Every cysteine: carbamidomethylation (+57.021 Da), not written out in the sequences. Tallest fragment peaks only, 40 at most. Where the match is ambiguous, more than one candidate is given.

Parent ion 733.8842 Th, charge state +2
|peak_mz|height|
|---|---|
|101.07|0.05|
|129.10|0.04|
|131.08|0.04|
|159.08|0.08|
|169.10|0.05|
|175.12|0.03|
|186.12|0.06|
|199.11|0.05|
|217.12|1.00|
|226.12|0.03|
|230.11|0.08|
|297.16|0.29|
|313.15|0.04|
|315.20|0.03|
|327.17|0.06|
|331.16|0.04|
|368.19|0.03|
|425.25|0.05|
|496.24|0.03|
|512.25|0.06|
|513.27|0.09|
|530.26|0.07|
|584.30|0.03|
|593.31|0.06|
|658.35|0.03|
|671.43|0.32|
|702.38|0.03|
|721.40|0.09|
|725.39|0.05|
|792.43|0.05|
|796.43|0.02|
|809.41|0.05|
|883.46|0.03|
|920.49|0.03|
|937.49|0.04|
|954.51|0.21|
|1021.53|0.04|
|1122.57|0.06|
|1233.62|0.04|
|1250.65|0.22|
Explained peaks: 101.07 (Imm-Q); 131.08 (a2); 159.08 (b2); 169.10 (int AP); 199.11 (y2-H2O); 217.12 (y2); 226.12 (int PQ); 230.11 (b3); 297.16 (int PQA); 313.15 (b4-H2O); 327.17 (y3-H2O); 331.16 (b4); 368.19 (int QAPA); 425.25 (int QAKP); 496.24 (y5-NH3); 512.25 (b6-H2O); 513.27 (y5); 530.26 (b6); 584.30 (y6); 593.31 (int PQAPAQ); 658.35 (b7); 809.41 (y8); 883.46 (b9); 920.49 (y9-NH3); 954.51 (b10); 1233.62 (b13-NH3); 1250.65 (b13)
Candidates, best first:
- SAATQAKPQAPAQPT | 0.99
PTMs: none
Formula: C62H103N19O22
Calculated mass: 1465.7525 Da
Explained intensity: 77%
Cleavages seen: 8 of 14
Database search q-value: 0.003
From protein: Lipoprotein (BTH_I3205, Q2STQ0)
Organism: Burkholderia thailandensis
Measured neutral mass: 1465.754 Da
Peptide ends: one end was not made by the enzyme
Stretches of unproven order: S1-A2, Q5-A6, P8-Q9, P11-Q13, P14-T15

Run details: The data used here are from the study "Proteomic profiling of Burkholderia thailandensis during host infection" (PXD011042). Species listed for the study: Homo sapiens and Burkholderia thailandensis. Digest: trypsin. Measured on Q Exactive.